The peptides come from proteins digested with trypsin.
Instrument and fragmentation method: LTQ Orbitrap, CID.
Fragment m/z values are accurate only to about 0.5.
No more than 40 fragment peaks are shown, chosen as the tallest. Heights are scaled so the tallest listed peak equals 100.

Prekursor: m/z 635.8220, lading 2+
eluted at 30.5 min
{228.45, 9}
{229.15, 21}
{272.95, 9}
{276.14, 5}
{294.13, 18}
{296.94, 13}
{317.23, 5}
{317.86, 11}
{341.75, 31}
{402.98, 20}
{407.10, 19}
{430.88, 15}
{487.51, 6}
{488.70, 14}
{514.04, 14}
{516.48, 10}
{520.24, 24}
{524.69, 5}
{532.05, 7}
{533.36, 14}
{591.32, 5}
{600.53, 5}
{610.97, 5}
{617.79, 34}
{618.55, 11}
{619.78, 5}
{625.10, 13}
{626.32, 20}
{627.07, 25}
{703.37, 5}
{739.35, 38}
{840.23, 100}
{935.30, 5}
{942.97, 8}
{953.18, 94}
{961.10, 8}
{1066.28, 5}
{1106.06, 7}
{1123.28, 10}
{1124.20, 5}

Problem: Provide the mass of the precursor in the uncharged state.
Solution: With 1.00728 as the proton mass, (m/z − 1.00728) × 2 = 1269.629 Da.

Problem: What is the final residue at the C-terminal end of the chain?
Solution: Lysine, written K.

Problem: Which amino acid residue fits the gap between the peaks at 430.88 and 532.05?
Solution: Delta = 101.17; match: threonine (T) (residue mass 101.05).

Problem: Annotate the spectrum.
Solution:
y5+: 625.10
y6+: 739.35
y7+: 840.23
y8+: 953.18
y9+: 1066.28
y10+: 1123.28
b3+: 317.86
b4+: 430.88
b5+: 532.05
b7+: 703.37
b9+: 961.10
y8-H2O+: 935.30
y9-H2O++: 524.69
b5-H2O+: 514.04
a4+: 402.98

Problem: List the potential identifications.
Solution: {"FGILTNGEEYK": 0.99}

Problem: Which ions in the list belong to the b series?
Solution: b3, b4, b5, b7 and b9.

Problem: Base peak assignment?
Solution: m/z 840.23: y7+, the last 7 residues (TNGEEYK), charge 1+.

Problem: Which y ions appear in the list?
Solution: y5, y6, y7, y8, y9 and y10.

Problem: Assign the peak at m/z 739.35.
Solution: That peak, m/z 739.35, is y6+: the last 6 residues (NGEEYK), charge 1+.